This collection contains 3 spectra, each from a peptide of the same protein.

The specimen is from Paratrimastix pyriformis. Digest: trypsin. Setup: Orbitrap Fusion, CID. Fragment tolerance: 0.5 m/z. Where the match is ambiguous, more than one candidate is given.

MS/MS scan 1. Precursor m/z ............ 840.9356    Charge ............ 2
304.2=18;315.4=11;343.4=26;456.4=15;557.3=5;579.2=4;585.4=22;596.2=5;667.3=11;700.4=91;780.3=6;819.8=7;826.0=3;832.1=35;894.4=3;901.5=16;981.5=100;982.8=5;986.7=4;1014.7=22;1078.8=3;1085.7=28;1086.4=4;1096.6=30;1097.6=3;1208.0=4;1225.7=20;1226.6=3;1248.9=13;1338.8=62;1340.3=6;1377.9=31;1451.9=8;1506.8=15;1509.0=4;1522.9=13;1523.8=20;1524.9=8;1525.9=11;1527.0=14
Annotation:
304.2	y2
315.4	a1
343.4	b1
456.4	b2
557.3	a3
579.2	y4-NH3
585.4	b3
596.2	y4
667.3	y5
700.4	b4
780.3	y6
832.1	p-H2O++
894.4	y7
901.5	b6
981.5	y8
986.7	a7
1014.7	b7
1085.7	b8
1096.6	y9
1097.6	y9 M+1
1225.7	y10
1226.6	y10 M+1
1248.9	b9
1338.8	y11
1377.9	b10
1506.8	b11
Potential peptides:
#1 [TMT6plex]-IIEDSNLAYEER, 0.99

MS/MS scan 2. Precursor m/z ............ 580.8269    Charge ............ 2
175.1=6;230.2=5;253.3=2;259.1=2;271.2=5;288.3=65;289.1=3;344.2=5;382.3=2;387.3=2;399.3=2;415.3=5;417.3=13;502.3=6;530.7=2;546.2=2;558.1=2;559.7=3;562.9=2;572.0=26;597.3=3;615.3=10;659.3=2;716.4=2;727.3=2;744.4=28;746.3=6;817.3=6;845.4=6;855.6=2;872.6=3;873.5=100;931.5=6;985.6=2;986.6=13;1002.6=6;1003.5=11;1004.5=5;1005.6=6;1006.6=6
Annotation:
175.1	y1
271.2	y2-NH3
288.3	y2
344.2	b1
387.3	a2
415.3	b2
417.3	y3
502.3	b3
546.2	y4
572.0	p-H2O++
597.3	b4-H2O
615.3	b4
744.4	b5
746.3	y6
817.3	y7
845.4	a6
873.5	b6
986.6	b7
Potential peptides:
#1 [TMT6plex]-NASIEEIR, 0.99

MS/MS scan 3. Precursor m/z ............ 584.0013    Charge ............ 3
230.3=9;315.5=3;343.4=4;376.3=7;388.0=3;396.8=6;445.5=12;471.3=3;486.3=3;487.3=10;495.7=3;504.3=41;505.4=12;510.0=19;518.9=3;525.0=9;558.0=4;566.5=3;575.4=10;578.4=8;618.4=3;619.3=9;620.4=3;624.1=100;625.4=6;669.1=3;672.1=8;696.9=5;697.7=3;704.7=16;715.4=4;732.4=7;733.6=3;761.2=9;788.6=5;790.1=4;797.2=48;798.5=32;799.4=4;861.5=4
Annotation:
343.4	b1
376.3	y1
388.0	b5++
445.5	b6++
471.3	b3
486.3	y2-H2O
487.3	y2-NH3
504.3	y2
505.4	y2 M+1
510.0	b7++
566.5	b8++
578.4	p-H2O+++
618.4	b4
619.3	y3
620.4	y3 M+1
624.1	b9++
704.7	y10++
715.4	y4-NH3
732.4	y4
861.5	y5
Potential peptides:
#1 [TMT6plex]-IAGFRDELDQK[TMT6plex], 0.99

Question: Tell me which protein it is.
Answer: Flagellar outer dynein arm-docking complex protein 1 (PAPYR_311, A0ABQ8UVE0).

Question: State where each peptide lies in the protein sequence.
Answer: IAGFRDELDQK (145-155), IIEDSNLAYEER (249-260), NASIEEIR (261-268).

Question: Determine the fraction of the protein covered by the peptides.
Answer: 31 of 655 residues (5%).